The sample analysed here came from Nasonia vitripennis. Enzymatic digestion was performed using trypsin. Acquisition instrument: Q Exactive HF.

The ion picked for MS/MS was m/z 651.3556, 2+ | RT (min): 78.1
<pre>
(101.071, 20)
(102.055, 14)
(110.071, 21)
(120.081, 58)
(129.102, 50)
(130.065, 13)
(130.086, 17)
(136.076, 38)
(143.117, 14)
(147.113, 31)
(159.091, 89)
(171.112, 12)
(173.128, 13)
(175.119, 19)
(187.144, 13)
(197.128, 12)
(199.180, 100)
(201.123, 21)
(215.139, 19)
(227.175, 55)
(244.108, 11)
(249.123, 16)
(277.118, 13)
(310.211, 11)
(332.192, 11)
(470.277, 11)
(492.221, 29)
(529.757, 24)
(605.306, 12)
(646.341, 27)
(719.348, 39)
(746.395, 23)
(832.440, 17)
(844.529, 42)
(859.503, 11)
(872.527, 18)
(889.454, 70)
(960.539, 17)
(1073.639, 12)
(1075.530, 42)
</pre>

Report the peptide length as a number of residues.
Residue count: 11.

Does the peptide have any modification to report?
Yes. To report: carbamidomethylation on C8.

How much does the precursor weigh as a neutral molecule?
1300.697 Da, which is the difference m/z − 1.00728 multiplied by 2.

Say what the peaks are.
y(1) +K at 147.113 | y(3) +GQ at 332.192 | y(4) +C(cam) at 492.221 | y(5) +I at 605.306 | y(6) +N at 719.348 | y(7) +I at 832.440 | y(8) +G at 889.454 | y(9) +W at 1075.530 | b(2) +LL at 227.175 | b(4) +WG at 470.277 | y(1)-H2O at 129.102 | y(1)-NH3 at 130.086 | y(9)-NH3 2+ at 529.757 | a(2) at 199.180 | int. GI-CO at 143.117 | int. GI at 171.112 | int. WG at 244.108 | imm(Q) at 101.071 | imm(W) at 159.091

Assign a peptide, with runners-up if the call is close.
LLWGINIC(cam)GQK
Estimated confidence: confident